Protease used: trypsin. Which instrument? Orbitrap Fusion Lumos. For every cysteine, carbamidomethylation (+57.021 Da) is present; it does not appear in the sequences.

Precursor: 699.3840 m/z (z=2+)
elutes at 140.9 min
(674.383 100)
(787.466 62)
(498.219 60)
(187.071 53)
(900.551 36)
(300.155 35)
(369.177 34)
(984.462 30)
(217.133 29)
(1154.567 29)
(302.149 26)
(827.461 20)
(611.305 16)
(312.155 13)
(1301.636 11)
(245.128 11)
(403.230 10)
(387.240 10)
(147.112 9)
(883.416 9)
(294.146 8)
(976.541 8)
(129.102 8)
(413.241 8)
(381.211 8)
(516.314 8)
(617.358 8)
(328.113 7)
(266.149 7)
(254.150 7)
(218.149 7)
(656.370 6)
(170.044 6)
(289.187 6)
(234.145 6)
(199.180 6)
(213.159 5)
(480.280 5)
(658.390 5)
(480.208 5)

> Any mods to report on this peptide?
Yes, list cyclisation to pyroglutamate on the N-terminus.

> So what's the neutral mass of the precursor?
It comes to 1396.753 Da, via (m/z − 1.00728) × 2.

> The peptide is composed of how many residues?
Peptide length = 14 residues.

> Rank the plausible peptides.
- (pyro)-QSLGELIGTLNAAK: 0.99

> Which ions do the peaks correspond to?
mz,ion
129.102,y1-H2O
147.112,y1
187.071,GE internal
218.149,y2
289.187,y3
294.146,b3-H2O
300.155,LGE internal
312.155,b3
369.177,b4
403.230,y4
413.241,LGEL internal
480.208,b5-H2O
498.219,b5
516.314,y5
611.305,b6
617.358,y6
656.370,y7-H2O
674.383,y7
787.466,y8
900.551,y9

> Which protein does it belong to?
Triosephosphate isomerase (TPI1, P60174), residues 20 to 33.

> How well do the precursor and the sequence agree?
Theoretical m/z 699.3854; mass error -2.0 ppm.

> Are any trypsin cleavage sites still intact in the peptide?
None were missed.

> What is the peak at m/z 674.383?
At m/z 674.383 the ion is y7, which denotes the last 7 residues (GTLNAAK), charge 1+.